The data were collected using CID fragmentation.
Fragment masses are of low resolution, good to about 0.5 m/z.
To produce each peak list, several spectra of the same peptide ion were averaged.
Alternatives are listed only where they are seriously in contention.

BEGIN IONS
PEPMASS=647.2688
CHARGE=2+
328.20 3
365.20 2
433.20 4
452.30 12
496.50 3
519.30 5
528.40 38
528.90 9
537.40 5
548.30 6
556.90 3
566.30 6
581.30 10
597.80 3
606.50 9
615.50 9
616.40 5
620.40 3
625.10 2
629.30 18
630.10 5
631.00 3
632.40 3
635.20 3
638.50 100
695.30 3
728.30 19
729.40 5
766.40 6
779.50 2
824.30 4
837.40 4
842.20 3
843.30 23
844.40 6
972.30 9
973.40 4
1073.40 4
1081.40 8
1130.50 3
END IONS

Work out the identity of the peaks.
y3 +M[Oxidation]AK at 365.20, y4 +S at 452.30, y5 +E at 581.30, y6 +F at 728.30, y7 +D at 843.30, y8 +E at 972.30, y9 +T at 1073.40, y9^2 at 537.40, y10 +G at 1130.50, b5 at 566.30, b7 +FE at 842.20, y9-H2O^2 at 528.40, b4-H2O at 433.20, b5-H2O at 548.30, b6-H2O at 695.30, b7-H2O at 824.30, p-H2O^2 at 638.50, y6 M+1 at 729.40, y7 M+1 at 844.40, y8 M+1 at 973.40

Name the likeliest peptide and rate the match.
YGTEDFESM[Oxidation]AK, 99%

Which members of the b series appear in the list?
b5 and b7.